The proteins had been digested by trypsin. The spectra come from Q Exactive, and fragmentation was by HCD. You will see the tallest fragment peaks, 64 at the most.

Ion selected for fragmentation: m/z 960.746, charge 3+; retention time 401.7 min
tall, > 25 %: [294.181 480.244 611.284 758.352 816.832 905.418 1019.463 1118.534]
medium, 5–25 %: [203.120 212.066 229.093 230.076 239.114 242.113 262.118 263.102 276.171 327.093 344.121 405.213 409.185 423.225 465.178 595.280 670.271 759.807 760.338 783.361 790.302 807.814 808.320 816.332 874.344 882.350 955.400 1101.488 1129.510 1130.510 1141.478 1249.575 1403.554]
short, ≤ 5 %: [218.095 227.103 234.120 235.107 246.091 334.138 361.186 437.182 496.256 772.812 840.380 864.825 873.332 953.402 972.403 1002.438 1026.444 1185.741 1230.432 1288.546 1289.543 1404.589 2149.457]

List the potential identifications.
STAGDTHLGGEDFDNNMVNFFMGEFK
How sure: confident

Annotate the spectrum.
218.10 internal NM-CO
229.09 internal NN
230.08 internal DN
235.11 internal DF-CO
239.11 internal TH
242.11 b3-H2O
246.09 internal NM
262.12 internal NF
263.10 internal DF
276.17 y2-H2O
294.18 y2
334.14 internal GEF
344.12 internal DNN
361.19 internal VNF
405.21 y3-H2O
409.19 internal NFF
423.23 y3
465.18 internal FMGE
480.24 y4
611.28 y5
670.27 b7
758.35 y6
783.36 b8
807.81 b16-NH3++
808.32 b16-NH3++ M+1
816.33 b16++
816.83 b16++ M+1
840.38 b9
873.33 b17-NH3++
905.42 y7
1002.44 y8-NH3
1019.46 y8
1026.44 b11
1101.49 y9-NH3
1118.53 y9
1141.48 b12
1249.58 y10
1288.55 b13
1289.54 b13 M+1
1403.55 b14

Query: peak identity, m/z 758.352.
m/z: 758.352 | Ion: y6 | Description: the last 6 residues (FMGEFK), charge 1+